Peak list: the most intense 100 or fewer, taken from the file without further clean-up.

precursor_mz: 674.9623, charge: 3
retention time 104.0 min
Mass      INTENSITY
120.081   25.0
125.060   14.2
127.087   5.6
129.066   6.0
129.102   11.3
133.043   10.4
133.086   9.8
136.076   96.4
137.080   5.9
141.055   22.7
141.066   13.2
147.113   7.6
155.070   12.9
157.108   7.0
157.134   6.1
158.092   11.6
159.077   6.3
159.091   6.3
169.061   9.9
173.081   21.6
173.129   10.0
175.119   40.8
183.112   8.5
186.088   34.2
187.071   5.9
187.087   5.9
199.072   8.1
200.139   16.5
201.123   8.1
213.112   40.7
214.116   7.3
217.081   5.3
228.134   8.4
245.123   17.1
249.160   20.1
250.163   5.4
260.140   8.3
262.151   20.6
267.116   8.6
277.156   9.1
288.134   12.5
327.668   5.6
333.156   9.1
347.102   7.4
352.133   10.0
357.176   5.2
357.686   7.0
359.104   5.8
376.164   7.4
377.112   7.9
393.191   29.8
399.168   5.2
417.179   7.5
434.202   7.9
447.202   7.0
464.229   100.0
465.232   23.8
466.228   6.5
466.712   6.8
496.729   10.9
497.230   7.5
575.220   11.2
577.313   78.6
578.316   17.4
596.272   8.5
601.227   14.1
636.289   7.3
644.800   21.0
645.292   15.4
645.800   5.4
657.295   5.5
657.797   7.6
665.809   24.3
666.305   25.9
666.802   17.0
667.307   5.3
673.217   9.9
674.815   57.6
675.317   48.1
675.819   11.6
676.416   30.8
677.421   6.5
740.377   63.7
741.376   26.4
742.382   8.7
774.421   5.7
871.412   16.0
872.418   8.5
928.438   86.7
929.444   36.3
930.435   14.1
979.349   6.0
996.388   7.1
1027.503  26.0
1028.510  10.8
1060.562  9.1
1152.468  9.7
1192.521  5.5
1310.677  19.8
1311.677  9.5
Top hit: ANFTGEC[Carbamidomethyl]SEVGMYLAMSR
Estimated confidence: 99%
Formula: C84H131N23O29S3
Intensity explained: 58%
Cleavages seen: 12 of 17
Peaks accounted for: 175.12 (y1), 262.15 (y2), 393.19 (y3), 464.23 (y4), 577.31 (y5), 740.38 (y6), 871.41 (y7), 928.44 (y8), 1027.50 (y9), 186.09 (b2), 333.16 (b3), 434.20 (b4), 996.39 (b9), 1152.47 (b11), 157.11 (y1-H2O), 245.12 (y2-NH3), 376.16 (y3-NH3), 447.20 (y4-NH3), 169.06 (b2-NH3), 417.18 (b4-NH3), 979.35 (b9-NH3), 158.09 (a2), 141.07 (int TG-H2O), 159.08 (int TG), 187.07 (int GE), 199.07 (int SE-H2O), 217.08 (int SE), 249.16 (int YL-CO), 277.16 (int YL), 347.10 (int GEC[Carbamidomethyl]), 352.13 (int GMY), 359.10 (int EC[Carbamidomethyl]S-H2O), 377.11 (int EC[Carbamidomethyl]S), 120.08 (Imm-F), 133.04 (Imm-C(cam)), 136.08 (Imm-Y), 137.08 (Imm-Y isotope), 250.16 (int YL-CO isotope), 465.23 (y4 isotope), 578.32 (y5 isotope), 741.38 (y6 isotope), 742.38 (y6 2nd isotope), 872.42 (y7 isotope), 929.44 (y8 isotope), 1028.51 (y9 isotope)

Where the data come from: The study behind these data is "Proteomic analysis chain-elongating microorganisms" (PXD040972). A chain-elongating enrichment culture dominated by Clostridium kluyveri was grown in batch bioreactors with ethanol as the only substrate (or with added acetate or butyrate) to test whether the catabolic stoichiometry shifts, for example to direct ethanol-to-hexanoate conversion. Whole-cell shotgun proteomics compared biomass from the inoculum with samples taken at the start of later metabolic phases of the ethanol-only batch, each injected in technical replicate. Sample details: organism: Clostridium kluyveri-dominated enrichment culture; material: cell pellet; medium: mineral medium. Digestion of the proteins employed trypsin. Acquisition details: instrument Q Exactive, fragmentation HCD.